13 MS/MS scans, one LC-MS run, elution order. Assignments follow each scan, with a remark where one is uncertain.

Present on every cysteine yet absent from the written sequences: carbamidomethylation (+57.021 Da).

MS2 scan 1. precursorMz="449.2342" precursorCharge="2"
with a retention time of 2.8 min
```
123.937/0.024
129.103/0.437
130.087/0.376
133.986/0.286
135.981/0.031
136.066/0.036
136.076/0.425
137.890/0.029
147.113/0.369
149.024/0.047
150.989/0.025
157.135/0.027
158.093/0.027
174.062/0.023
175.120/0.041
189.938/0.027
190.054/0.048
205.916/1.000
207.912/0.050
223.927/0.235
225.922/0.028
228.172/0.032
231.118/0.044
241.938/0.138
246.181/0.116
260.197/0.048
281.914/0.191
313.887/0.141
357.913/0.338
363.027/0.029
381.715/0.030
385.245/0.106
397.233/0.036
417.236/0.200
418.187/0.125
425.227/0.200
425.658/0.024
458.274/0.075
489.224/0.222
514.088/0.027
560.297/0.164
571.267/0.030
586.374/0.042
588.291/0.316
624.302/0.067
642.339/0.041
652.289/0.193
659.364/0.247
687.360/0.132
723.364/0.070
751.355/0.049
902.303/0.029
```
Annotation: y1-H2O at 129.103 | y1-NH3 at 130.087 | imm. Y at 136.076 | y1 at 147.113 | y2-H2O at 228.172 | y2 at 246.181 | precursor-CH4SO++ at 417.236 | b3 at 418.187 | b4-CH4SO at 425.227 | b4 at 489.224 | b5-CH4SO at 588.291 | b5 at 652.289 | b6-CH4SO at 687.360 | a6 at 723.364 | b6 at 751.355
Best match: RM(ox)NAYVK (fairly high)
Calculated monoisotopic mass: 896.4538 Da

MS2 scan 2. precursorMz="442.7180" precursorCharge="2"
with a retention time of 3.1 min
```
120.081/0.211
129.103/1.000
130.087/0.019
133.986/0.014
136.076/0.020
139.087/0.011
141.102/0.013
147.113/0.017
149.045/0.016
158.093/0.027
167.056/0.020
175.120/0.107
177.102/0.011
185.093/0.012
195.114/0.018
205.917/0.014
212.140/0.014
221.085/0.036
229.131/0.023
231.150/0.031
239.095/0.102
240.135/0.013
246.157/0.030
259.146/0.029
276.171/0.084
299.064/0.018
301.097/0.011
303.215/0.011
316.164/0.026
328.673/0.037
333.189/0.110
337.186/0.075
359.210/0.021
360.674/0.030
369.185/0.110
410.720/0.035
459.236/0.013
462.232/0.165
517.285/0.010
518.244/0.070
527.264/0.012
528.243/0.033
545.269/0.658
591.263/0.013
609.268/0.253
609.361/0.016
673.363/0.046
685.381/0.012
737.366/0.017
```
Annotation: imm. F at 120.081 | y1-NH3 at 158.093 | y1 at 175.120 | y2-NH3 at 229.131 | y2 at 246.157 | b2-NH3 at 259.146 | b2 at 276.171 | y3-NH3 at 316.164 | y3 at 333.189 | y6-CH4SO++ at 337.186 | b3-CH4SO at 359.210 | y6-NH3++ at 360.674 | y6++ at 369.185 | precursor-CH4SO++ at 410.720 | y4 at 462.232 | y5-CH4SO at 545.269 | y5-H2O at 591.263 | y5 at 609.268 | y6-CH4SO at 673.363 | y6 at 737.366
Best match: FKM(ox)ESAR (high)
Calculated monoisotopic mass: 883.4222 Da

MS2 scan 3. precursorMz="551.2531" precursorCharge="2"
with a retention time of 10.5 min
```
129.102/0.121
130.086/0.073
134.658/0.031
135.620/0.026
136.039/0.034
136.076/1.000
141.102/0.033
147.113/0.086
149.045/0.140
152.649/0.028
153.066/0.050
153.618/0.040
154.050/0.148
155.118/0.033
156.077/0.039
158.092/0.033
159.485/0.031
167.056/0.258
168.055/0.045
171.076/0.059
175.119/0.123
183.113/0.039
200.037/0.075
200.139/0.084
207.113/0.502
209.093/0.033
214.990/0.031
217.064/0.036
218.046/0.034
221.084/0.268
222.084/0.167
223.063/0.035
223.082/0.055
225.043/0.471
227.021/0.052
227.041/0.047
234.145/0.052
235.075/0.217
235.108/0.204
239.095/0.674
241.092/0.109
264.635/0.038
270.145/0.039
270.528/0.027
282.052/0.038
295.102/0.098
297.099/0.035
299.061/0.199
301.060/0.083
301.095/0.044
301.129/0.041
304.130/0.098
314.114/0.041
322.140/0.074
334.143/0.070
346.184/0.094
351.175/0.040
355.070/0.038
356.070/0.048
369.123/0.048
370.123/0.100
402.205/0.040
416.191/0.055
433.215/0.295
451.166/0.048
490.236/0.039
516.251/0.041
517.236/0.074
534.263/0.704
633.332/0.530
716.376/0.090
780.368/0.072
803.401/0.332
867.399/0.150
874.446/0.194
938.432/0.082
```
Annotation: imm. Y at 136.076 | y1-NH3 at 158.092 | y1 at 175.119 | a2 at 207.113 | internal-SM(ox)-H2O at 217.064 | internal-SM(ox) at 235.075 | b2 at 235.108 | b3-H2O at 304.130 | b3 at 322.140 | internal-SM(ox)V at 334.143 | y3 at 346.184 | y4-NH3 at 416.191 | y4 at 433.215 | b4-H2O at 451.166 | y5-H2O at 516.251 | y5-NH3 at 517.236 | y5 at 534.263 | y6 at 633.332 | y7 at 780.368 | y8-CH4SO at 803.401 | y8 at 867.399 | y9 at 938.432
Best match: YASM(ox)VTSGNR (high)
Calculated monoisotopic mass: 1100.4921 Da

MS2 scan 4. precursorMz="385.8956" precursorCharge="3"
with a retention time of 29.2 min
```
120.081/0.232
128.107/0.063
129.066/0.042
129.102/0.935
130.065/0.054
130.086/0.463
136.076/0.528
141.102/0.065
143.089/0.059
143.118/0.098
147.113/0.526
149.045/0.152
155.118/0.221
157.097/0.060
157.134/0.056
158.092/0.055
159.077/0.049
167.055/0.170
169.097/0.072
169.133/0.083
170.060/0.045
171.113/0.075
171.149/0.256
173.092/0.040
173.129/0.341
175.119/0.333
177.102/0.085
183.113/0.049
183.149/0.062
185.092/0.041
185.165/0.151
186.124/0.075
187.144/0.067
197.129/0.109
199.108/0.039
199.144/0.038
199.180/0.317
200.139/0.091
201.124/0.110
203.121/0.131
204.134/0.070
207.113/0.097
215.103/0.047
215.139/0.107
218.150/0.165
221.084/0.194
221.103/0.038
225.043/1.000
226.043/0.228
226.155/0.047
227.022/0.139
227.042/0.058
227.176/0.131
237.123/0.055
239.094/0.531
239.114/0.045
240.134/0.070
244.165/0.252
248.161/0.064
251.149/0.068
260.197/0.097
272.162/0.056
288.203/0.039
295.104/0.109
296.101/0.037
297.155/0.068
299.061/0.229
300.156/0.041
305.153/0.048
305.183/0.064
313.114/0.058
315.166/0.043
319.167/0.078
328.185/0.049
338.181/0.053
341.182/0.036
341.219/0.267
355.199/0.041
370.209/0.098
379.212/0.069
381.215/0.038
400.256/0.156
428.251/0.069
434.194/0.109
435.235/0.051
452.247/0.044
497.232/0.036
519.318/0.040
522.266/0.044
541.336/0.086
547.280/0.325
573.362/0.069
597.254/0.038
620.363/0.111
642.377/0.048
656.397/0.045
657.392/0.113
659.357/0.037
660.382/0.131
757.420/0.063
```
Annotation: y1-H2O at 129.102 | y1-NH3 at 130.086 | y1 at 147.113 | a2 at 171.149 | b2 at 199.144 | y2-H2O at 200.139 | y2-NH3 at 201.124 | y2 at 218.150 | y3 at 305.183 | y7-H2O++ at 370.209 | y7++ at 379.212 | y4-H2O at 400.256 | y5 at 519.318 | y6 at 620.363 | y7 at 757.420
Best match: VVSIHTTISAK (high)
Calculated monoisotopic mass: 1154.6659 Da

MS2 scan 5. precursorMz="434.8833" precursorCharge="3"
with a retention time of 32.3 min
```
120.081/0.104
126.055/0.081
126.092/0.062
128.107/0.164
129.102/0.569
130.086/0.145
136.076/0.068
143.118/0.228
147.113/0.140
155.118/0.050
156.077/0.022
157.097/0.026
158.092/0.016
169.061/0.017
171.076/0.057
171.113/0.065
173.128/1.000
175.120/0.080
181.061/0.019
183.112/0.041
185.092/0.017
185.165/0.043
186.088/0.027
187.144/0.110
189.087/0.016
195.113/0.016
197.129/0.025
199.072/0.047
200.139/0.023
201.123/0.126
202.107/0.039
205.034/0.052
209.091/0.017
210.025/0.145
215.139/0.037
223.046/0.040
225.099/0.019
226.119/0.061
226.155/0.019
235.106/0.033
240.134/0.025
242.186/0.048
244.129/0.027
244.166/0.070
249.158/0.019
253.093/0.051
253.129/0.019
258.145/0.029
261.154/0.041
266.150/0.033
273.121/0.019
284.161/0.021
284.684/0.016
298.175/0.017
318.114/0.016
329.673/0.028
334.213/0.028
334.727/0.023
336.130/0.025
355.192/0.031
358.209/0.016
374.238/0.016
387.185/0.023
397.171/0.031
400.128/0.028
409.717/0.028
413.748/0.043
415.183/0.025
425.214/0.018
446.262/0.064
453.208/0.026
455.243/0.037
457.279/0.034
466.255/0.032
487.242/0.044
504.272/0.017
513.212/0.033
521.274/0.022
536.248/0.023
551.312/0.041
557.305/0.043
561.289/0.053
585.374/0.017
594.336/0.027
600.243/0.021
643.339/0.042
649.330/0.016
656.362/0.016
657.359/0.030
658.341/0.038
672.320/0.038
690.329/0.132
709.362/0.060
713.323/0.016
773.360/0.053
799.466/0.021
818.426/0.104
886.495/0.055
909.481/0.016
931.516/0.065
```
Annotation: y1-H2O at 129.102 | y1-NH3 at 130.086 | y1 at 147.113 | a2 at 189.087 | b2-H2O at 199.072 | y2-NH3 at 244.129 | y2 at 261.154 | y5++ at 329.673 | y3 at 374.238 | y6++ at 387.185 | y8-CH4SO++ at 455.243 | y4-CH4SO at 457.279 | y8++ at 487.242 | y4 at 521.274 | y5-CH4SO at 594.336 | y5 at 658.341 | y6-CH4SO at 709.362 | y6 at 773.360 | y8-CH4SO at 909.481
Best match: ESISIDHM(ox)INK (fairly high)
Calculated monoisotopic mass: 1301.6286 Da

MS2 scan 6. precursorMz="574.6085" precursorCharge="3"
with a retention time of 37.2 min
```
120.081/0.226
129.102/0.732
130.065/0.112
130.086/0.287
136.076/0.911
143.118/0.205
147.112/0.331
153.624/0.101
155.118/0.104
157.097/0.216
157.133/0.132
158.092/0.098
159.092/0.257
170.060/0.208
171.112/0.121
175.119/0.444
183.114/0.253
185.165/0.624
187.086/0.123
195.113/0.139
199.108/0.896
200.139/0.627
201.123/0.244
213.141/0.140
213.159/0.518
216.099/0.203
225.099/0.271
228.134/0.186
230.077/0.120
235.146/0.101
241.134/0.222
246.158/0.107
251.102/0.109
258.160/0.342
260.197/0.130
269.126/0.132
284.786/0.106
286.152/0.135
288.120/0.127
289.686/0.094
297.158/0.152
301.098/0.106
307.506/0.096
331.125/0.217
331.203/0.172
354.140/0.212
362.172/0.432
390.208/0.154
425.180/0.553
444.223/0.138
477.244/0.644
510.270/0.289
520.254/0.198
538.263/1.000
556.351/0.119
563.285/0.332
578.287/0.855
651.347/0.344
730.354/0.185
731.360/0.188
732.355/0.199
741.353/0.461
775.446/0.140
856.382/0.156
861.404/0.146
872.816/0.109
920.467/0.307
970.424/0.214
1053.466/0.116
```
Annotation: imm. Y at 136.076 | y1-NH3 at 158.092 | y1 at 175.119 | b2 at 225.099 | y2-NH3 at 286.152 | internal-SEA at 288.120 | internal-TND at 331.125 | b3 at 354.140 | y6-H2O++ at 362.172 | y3 at 390.208 | b4 at 425.180 | y4 at 477.244 | a5 at 510.270 | b5-H2O at 520.254 | b5 at 538.263 | y5 at 578.287 | b6 at 651.347 | y6 at 741.353 | y7 at 856.382 | precursor++ at 861.404 | y8 at 970.424 | y9-H2O at 1053.466
Best match: HSEAIITNDYTSSQR (high)
Calculated monoisotopic mass: 1720.8016 Da

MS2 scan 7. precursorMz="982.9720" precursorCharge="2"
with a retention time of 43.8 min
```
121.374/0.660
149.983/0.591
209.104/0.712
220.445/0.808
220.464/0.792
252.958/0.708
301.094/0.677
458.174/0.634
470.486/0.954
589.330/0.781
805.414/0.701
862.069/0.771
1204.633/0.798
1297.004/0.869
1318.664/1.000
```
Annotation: y5 at 589.330 | y7 at 805.414 | y11 at 1204.633 | y12 at 1318.664
Best match: SM(ox)ANVQNSAQISEINSQK (low)

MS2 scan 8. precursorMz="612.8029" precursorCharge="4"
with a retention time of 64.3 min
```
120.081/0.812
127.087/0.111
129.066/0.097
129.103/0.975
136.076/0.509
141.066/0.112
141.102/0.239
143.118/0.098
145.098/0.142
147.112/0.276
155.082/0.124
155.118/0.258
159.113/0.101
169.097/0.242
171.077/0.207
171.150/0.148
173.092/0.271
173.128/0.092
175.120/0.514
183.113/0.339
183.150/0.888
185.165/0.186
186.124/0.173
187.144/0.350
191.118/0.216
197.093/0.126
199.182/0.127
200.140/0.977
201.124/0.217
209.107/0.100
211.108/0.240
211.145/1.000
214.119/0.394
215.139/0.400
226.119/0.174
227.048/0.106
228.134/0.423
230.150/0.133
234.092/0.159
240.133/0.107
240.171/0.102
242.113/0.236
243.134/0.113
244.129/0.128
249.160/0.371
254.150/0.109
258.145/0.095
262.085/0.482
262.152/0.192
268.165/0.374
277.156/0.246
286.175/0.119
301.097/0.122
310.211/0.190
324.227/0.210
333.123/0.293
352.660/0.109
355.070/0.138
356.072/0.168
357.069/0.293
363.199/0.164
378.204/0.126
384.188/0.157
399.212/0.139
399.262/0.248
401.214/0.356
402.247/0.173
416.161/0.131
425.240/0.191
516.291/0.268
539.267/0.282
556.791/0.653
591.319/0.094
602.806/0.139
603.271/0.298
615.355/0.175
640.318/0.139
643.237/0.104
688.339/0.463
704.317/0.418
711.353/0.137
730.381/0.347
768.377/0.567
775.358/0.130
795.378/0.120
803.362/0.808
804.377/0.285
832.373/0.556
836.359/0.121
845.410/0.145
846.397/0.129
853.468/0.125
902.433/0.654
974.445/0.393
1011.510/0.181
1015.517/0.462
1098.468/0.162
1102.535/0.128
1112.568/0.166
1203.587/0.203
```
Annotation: y1 at 175.120 | a2 at 234.092 | b2 at 262.085 | y2 at 262.152 | b3 at 333.123 | y6++ at 352.660 | y3 at 399.212 | b4-H2O at 416.161 | y5-CH4SO at 539.267 | y5 at 603.271 | y6-CH4SO at 640.318 | y6 at 704.317 | y7-CH4SO at 711.353 | y8-CH4SO at 768.377 | y7 at 775.358 | y8 at 832.373 | y16++ at 845.410
Best match: TCATLLVDKEEIGSVGATGM(ox)HSR (fairly high)
Calculated monoisotopic mass: 2447.1785 Da

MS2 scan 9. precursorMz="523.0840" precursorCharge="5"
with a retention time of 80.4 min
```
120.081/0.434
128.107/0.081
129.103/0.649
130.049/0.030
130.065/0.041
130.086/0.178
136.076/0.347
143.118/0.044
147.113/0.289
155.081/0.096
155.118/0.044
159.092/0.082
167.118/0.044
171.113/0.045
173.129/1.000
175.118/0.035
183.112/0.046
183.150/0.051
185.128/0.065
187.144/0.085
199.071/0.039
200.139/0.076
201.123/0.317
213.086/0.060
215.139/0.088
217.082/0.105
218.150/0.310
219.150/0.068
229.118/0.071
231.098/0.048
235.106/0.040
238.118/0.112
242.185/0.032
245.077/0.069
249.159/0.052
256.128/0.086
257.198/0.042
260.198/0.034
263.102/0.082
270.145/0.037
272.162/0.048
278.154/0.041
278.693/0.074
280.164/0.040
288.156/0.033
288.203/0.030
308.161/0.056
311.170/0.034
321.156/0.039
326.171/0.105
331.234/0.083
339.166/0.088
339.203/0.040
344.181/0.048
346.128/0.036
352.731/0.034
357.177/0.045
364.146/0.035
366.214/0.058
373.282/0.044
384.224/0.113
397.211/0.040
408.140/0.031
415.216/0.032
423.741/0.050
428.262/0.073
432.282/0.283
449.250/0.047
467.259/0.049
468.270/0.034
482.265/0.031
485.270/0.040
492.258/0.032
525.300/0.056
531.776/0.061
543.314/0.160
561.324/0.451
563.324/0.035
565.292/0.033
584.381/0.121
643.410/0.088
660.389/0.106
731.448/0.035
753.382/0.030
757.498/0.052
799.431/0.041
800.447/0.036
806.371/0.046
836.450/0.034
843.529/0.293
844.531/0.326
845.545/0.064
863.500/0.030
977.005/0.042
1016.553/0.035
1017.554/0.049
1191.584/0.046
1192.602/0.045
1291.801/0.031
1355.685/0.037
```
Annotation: imm. F at 120.081 | b2++ at 129.103 | y1-NH3 at 130.086 | imm. Y at 136.076 | y1 at 147.113 | internal-PG at 155.081 | internal-LA at 185.128 | internal-TL-CO at 187.144 | internal-DT-H2O at 199.071 | y2-H2O at 200.139 | y2-NH3 at 201.123 | internal-ET-H2O at 213.086 | internal-TL at 215.139 | internal-DT at 217.082 | y2 at 218.150 | internal-EV at 229.118 | internal-ET at 231.098 | internal-FD-CO at 235.106 | internal-PGT-H2O at 238.118 | internal-IK at 242.185 | internal-DE at 245.077 | internal-PGT at 256.128 | b2 at 257.198 | internal-FD at 263.102 | y5-H2O++ at 272.162 | internal-ETL-H2O at 326.171 | y3 at 331.234 | internal-ETL at 344.181 | internal-PGTT at 357.177 | internal-KPGT at 384.224 | internal-DEY at 408.140 | b7++ at 423.741 | y4 at 432.282 | b9++ at 531.776 | y5-H2O at 543.314 | y5 at 561.324 | b5 at 584.381 | y6 at 660.389 | b6 at 731.448 | y10 at 1016.553 | b10 at 1191.584
Best match: KKEVVFDTDEYIKPGTTVETLAK (high)
Calculated monoisotopic mass: 2610.3792 Da

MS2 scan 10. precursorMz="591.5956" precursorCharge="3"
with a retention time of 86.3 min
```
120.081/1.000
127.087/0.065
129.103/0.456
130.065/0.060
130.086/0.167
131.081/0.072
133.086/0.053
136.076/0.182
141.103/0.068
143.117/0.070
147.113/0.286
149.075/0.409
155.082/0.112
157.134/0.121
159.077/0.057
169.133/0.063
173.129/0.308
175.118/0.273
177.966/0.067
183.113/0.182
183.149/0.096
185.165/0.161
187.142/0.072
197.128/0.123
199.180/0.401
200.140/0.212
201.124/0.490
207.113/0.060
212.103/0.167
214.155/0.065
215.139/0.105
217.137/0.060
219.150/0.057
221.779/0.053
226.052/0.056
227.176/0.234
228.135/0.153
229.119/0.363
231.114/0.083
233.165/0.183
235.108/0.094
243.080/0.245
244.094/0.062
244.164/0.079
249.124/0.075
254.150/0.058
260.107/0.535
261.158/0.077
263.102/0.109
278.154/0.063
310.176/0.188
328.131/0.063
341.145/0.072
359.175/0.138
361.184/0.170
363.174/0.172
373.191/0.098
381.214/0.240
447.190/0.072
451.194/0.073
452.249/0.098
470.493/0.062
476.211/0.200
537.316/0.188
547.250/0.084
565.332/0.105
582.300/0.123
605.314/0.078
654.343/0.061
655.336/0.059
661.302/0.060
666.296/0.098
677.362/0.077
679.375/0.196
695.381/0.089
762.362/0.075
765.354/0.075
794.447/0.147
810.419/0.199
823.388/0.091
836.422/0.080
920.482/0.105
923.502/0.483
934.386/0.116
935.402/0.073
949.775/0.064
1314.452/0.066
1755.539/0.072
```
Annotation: imm. F at 120.081 | y1 at 175.118 | b3 at 244.094 | y3 at 361.184 | y4 at 476.211 | y5 at 547.250 | y6 at 661.302 | y14++ at 765.354 | y9 at 934.386
Best match: AGDFTFSIDGTNADADR (fairly high)
Calculated monoisotopic mass: 1771.7649 Da

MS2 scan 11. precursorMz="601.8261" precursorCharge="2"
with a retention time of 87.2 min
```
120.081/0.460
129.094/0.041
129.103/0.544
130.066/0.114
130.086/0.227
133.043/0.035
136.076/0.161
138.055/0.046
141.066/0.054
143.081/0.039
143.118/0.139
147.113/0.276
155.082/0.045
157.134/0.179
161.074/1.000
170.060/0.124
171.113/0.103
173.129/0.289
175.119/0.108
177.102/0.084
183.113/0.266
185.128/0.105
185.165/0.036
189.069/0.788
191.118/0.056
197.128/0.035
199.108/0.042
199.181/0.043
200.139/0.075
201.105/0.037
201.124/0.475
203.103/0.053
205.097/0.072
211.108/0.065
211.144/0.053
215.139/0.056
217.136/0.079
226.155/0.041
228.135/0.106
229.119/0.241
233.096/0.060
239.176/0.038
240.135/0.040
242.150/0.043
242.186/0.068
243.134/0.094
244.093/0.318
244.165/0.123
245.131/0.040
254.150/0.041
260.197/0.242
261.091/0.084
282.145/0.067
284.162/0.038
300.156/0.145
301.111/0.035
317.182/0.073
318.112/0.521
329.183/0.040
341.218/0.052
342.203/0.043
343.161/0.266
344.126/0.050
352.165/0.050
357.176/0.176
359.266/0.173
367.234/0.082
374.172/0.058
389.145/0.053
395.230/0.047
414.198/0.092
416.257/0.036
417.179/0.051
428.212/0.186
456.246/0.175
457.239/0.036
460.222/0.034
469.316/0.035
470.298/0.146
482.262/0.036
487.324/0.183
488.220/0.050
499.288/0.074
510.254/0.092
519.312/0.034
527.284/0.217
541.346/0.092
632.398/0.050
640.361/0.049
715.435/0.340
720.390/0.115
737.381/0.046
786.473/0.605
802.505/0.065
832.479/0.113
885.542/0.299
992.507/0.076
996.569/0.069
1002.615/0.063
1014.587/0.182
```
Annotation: y1-H2O at 129.103 | y1-NH3 at 130.086 | y1 at 147.113 | a2 at 161.074 | b2 at 189.069 | y2-H2O at 242.186 | y2 at 260.197 | internal-EVA-H2O at 282.145 | internal-EVA at 300.156 | b3 at 318.112 | internal-QVL at 341.218 | internal-DQV at 343.161 | internal-IDQ at 357.176 | y3 at 359.266 | b4 at 417.179 | internal-AIDQ at 428.212 | internal-IDQV at 456.246 | a5 at 460.222 | y4-H2O at 469.316 | y4-NH3 at 470.298 | y4 at 487.324 | b5 at 488.220 | y6 at 715.435 | y7 at 786.473 | y8 at 885.542 | y9-H2O at 996.569 | y9 at 1014.587
Best match: GMEVAIDQVLK (high)
Calculated monoisotopic mass: 1201.6377 Da

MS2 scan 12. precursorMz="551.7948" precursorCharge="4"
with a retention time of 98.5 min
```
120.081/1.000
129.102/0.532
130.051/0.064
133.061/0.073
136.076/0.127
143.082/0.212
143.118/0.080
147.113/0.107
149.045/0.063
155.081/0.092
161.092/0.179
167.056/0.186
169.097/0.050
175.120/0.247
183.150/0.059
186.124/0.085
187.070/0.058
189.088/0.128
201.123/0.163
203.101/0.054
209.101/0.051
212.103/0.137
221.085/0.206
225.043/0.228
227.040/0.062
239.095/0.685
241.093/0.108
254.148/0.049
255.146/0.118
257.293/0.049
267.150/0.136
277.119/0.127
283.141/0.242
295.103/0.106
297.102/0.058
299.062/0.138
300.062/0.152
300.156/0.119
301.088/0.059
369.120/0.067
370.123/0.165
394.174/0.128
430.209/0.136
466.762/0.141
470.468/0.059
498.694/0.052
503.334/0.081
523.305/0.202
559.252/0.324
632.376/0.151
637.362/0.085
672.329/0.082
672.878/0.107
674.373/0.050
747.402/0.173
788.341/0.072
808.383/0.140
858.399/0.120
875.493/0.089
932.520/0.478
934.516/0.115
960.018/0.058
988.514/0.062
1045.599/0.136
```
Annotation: imm. F at 120.081 | a2 at 161.092 | y1 at 175.120 | b2 at 189.088 | internal-PGG at 212.103 | internal-PGGA at 283.141 | internal-IAD at 300.156 | internal-PGGAF at 430.209 | y8++ at 466.762 | y4 at 503.334 | y9++ at 523.305 | internal-PGGAFE at 559.252 | y5 at 632.376 | y11++ at 637.362 | y12++ at 672.878 | y6 at 747.402 | y7 at 875.493 | y8 at 932.520 | y18++ at 960.018 | y9 at 1045.599
Best match: STPGGAFEIADIIGKDESLKR (high)
Calculated monoisotopic mass: 2203.1485 Da

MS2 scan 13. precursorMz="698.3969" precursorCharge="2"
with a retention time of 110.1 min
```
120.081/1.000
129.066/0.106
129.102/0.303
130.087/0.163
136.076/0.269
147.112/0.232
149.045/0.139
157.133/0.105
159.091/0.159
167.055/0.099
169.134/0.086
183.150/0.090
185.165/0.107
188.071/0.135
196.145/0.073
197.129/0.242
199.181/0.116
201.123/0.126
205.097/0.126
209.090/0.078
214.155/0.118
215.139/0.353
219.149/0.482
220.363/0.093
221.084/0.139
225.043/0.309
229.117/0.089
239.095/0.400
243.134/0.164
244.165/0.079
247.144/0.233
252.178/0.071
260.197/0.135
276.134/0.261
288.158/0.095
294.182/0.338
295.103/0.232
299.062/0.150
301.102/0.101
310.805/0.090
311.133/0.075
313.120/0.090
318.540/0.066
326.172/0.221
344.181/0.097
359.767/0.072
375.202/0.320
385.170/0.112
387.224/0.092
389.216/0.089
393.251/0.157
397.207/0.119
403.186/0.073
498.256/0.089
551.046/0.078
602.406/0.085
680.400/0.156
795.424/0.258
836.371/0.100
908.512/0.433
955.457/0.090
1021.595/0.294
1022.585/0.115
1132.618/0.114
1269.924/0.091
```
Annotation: imm. F at 120.081 | y1-H2O at 129.102 | y1-NH3 at 130.087 | y1 at 147.112 | a2 at 219.149 | b2 at 247.144 | internal-SSI at 288.158 | y2 at 294.182 | b3 at 375.202 | internal-SSIV at 387.224 | y7-H2O++ at 389.216 | y3 at 393.251 | internal-LDSS at 403.186 | y6 at 680.400 | y7 at 795.424 | y8 at 908.512 | y9 at 1021.595 | y10-NH3 at 1132.618
Best match: VFQILDSSIVFK (high)
Calculated monoisotopic mass: 1394.7810 Da

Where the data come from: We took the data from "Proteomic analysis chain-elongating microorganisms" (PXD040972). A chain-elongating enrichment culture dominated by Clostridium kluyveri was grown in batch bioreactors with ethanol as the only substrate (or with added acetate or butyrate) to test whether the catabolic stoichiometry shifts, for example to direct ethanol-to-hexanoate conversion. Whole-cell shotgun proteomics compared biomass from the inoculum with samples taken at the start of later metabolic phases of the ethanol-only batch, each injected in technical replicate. Conditions of this sample: organism: Clostridium kluyveri-dominated enrichment culture; material: cell pellet; medium: mineral medium. The peptides result from digestion with trypsin. Acquired on Q Exactive with HCD.